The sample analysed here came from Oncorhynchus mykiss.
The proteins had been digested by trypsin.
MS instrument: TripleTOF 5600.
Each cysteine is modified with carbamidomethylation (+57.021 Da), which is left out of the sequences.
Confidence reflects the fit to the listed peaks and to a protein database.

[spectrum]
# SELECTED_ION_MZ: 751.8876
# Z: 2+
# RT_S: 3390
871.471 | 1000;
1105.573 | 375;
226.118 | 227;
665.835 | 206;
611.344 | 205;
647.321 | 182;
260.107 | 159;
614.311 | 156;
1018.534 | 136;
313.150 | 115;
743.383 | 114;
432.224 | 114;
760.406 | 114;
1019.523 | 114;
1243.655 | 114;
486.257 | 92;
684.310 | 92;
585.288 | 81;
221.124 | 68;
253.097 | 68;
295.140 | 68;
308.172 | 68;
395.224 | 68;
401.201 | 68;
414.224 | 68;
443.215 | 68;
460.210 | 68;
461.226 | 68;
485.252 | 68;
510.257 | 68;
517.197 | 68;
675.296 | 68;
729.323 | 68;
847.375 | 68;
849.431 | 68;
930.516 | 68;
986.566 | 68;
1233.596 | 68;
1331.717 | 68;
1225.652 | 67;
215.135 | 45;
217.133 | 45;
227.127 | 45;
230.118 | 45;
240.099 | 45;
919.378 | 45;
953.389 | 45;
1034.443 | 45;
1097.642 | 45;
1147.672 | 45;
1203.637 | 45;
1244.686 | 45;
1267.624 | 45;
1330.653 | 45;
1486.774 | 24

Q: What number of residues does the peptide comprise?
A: A total of 12 residues.

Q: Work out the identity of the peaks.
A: y3 (395.224), y4 (510.257), y5 (647.321), y6 (760.406), y8 (986.566), y10 (1243.655), b2 (260.107), b4 (517.197), b6 (743.383), y10-H2O (1225.652)

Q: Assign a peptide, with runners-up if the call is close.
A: MQEQLLIHDFTK
Confidence in the match: 99%
Next best: none

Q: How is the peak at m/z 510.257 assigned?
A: The signal at m/z 510.257 corresponds to y4, namely the last 4 residues (DFTK), charge 1+.

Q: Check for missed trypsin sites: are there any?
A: None present.

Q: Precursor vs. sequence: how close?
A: +0.5 ppm, based on a calculated m/z of 751.8872.